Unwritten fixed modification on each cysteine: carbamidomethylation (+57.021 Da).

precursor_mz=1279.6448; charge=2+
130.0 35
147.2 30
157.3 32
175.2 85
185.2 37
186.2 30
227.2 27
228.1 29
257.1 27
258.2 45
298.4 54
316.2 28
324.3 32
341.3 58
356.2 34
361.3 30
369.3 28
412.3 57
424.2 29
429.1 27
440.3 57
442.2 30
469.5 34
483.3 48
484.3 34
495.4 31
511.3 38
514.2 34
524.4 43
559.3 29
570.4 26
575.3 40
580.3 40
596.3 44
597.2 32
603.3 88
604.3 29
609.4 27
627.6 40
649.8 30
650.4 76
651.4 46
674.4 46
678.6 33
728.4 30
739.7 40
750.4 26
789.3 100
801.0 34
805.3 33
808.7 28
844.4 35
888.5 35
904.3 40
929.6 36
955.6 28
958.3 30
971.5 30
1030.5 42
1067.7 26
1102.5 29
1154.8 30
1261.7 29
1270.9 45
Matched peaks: 147.2: y1+ +K, 603.3: y5+, 789.3: y6+ +W, 904.3: y7+ +D, 185.2: b2+ +LA, 298.4: b3+ +I, 369.3: b4+ +A, 808.7: b8+, 157.3: a2+, 1270.9: prec-H2O++, 604.3: y5+ iso1
Putative IDs:
1. LAIAPENVAYVGDDLIDWPVMEK - 90%
Mods: none
Elemental formula: C117H180N26O36S
Mass error: -0.9 ppm
Cleavages seen: 8 of 22
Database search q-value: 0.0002
Order not fixed by the main ion series: L1-A2, P5-V8, A9-I16, P19-E22

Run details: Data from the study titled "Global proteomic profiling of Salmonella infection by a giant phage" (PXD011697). The biological material was derived from Salmonella phage SPN3US. Experimental condition: material: cells; medium: M9CA medium with glucose. The proteins underwent trypsin digestion. The instrument used was Orbitrap Fusion Lumos. Low-resolution MS/MS; allow 0.5 m/z on fragment masses.